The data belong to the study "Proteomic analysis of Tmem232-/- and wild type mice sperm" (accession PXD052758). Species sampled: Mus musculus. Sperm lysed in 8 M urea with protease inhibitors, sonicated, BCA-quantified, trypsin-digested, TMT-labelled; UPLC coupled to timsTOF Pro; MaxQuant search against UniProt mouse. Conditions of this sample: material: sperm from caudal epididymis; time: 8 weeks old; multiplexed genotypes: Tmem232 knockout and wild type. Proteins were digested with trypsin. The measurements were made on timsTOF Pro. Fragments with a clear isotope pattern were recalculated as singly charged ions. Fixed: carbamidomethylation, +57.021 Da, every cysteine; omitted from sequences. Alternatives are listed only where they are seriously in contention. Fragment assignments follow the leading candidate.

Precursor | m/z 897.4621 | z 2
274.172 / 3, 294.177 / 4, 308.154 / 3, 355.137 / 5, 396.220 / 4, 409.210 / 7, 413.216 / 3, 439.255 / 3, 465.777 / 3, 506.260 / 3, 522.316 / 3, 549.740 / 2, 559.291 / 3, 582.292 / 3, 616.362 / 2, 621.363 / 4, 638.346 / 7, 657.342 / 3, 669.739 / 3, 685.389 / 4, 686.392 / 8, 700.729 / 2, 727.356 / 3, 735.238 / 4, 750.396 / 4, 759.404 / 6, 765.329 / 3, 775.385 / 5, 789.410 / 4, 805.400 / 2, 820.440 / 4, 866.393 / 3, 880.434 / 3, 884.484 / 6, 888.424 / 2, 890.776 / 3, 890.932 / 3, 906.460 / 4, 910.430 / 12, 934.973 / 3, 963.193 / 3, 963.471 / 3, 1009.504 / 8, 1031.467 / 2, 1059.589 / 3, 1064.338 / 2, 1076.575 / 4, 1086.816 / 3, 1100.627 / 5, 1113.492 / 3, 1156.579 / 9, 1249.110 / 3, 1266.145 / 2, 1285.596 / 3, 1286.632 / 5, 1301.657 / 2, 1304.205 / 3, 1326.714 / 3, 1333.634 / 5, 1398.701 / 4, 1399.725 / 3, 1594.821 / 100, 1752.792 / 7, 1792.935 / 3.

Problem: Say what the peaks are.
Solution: y2 +FK (294.18), y3 +D (409.21), y5 +VL (621.36), y6 +E (750.40), y7 +C (910.43), y8 +V (1009.50), y9 +F (1156.58), y10 +E (1285.60), y11 +I (1398.70), y13 +PV (1594.82), b4 (396.22), b6 +IE (638.35), b8 +FV (884.48), y13-NH3++ (789.41), internal PVIE (439.26), internal PVIEFV (685.39)

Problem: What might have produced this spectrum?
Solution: AQPVIEFVCEVLDFK [0.99]

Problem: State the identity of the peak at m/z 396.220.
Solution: The ion at m/z 396.220 is b4, corresponding to the first 4 residues (AQPV), charge 1+.